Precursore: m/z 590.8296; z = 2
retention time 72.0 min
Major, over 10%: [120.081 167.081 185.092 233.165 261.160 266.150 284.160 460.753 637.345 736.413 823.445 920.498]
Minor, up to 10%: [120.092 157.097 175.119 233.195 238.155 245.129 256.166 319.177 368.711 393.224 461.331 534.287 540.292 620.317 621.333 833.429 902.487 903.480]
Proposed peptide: LFPSVPFFAR
Reliability: 99%
Modifications: none | Molecular formula: C60H85N13O12 | Error: +0.5 ppm | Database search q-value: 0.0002 | Order taken from the database: F8-A9
Annotated peaks:
Imm-F: 120.081
PS-CO internal: 157.097
PS-H2O internal: 167.081
y1: 175.119
PS internal: 185.092
a2: 233.165
FP internal: 245.129
b2: 261.160
PSV-H2O internal: 266.150
PSV internal: 284.160
y5++: 319.177
y6++: 368.711
y3: 393.224
y8++: 460.753
y9++: 534.287
y4: 540.292
y5-NH3: 620.317
y5: 637.345
y6: 736.413
y7: 823.445
y8-H2O: 902.487
y8-NH3: 903.480
y8: 920.498

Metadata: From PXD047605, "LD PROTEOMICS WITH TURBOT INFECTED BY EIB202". Sample from Scophthalmus maximus. Conditions of this sample: material: liver lipid droplets; time: 48 hours post-injection; treatment: PBS injection (control). The protein sample was treated with trypsin for digestion. Fragmentation: HCD; instrument: Q Exactive HF.